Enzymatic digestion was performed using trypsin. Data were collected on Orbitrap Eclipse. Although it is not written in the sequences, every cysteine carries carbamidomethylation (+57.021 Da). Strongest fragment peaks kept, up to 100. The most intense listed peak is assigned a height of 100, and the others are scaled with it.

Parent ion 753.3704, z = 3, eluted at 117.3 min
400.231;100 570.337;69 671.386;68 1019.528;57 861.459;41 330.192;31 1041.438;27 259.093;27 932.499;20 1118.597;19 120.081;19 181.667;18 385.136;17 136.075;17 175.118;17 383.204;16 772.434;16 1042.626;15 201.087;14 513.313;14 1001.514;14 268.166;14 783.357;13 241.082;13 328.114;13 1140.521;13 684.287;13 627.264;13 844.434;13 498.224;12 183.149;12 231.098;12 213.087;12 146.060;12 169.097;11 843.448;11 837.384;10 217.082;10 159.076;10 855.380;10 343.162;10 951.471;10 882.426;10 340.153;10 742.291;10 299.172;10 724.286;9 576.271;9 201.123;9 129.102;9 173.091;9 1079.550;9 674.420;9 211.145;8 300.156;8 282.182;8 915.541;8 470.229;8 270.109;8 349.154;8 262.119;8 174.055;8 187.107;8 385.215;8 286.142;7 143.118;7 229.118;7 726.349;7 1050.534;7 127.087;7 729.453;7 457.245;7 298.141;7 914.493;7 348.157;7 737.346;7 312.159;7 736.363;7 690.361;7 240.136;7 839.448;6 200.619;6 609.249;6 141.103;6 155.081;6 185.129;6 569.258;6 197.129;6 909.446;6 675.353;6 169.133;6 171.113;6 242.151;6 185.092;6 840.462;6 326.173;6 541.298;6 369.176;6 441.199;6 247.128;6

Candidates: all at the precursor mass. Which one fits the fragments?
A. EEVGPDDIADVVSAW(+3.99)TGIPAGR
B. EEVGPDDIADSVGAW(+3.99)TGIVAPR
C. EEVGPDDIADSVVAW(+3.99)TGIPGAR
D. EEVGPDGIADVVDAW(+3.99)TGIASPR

(A)

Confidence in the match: good
Peaks accounted for: 175.118 y1+, 400.231 y4+, 200.619 y4++, 513.313 y5+, 570.337 y6+, 671.386 y7+, 861.459 y8+, 932.499 y9+, 1019.528 y10+, 1118.597 y11+, 259.093 b2+, 627.264 b6+, 742.291 b7+, 855.380 b8+, 1041.438 b10+, 383.204 y4-NH3+, 843.448 y8-H2O+, 844.434 y8-NH3+, 914.493 y9-H2O+, 1001.514 y10-H2O+, 241.082 b2-H2O+, 340.153 b3-H2O+, 609.249 b6-H2O+, 724.286 b7-H2O+, 231.098 a2+, 127.087 int(GP-CO), 141.103 int(PA-CO), 143.118 int(GI-CO), 155.081 int(GP), 159.076 int(SA), 169.097 int(PA), 171.113 int(GI), 183.149 int(IP-CO), 185.092 int(PD-CO), 185.129 int(IA), 187.107 int(VS), 201.123 int(EV-CO), 211.145 int(IP), 213.087 int(PD), 229.118 int(EV), 262.119 int(AW(+3.99)), 268.166 int(GIP), 270.109 int(GPD), 282.182 int(IPA), 286.142 int(EVG), 300.156 int(DIA), 328.114 int(PDD), 349.154 int(SAW(+3.99)), 369.176 int(VGPD), 385.136 int(GPDD), 441.199 int(PDDI)